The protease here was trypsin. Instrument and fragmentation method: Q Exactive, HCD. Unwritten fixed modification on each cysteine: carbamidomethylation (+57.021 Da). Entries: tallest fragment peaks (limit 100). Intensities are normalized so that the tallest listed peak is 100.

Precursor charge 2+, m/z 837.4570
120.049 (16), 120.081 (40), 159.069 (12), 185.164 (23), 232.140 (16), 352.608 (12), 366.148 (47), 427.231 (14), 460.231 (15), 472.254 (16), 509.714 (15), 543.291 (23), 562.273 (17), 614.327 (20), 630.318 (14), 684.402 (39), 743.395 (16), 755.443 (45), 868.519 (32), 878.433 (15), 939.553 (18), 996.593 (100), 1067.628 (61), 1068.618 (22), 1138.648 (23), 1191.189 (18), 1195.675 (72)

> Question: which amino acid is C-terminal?
Arginine, R.

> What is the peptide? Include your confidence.
  FAM[Oxidation]LGAAGAIAPEILGR, near certain

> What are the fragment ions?
y10: 996.59
y13: 1195.68
y11: 1067.63
b3: 366.15
y7: 755.44
imm(F): 120.08
y6: 684.40
y8: 868.52
b6-CH4SO: 543.29
y12: 1138.65
b7-CH4SO: 614.33
y9: 939.55
y2: 232.14
b5-CH4SO: 472.25

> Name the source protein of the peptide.
Chlorophyll a-b binding protein, chloroplastic (LOC112293729, A0A2K1J8T2), residues 120 to 136.

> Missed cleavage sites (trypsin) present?
No.

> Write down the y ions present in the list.
y2, y6, y7, y8, y9, y10, y11, y12 and y13.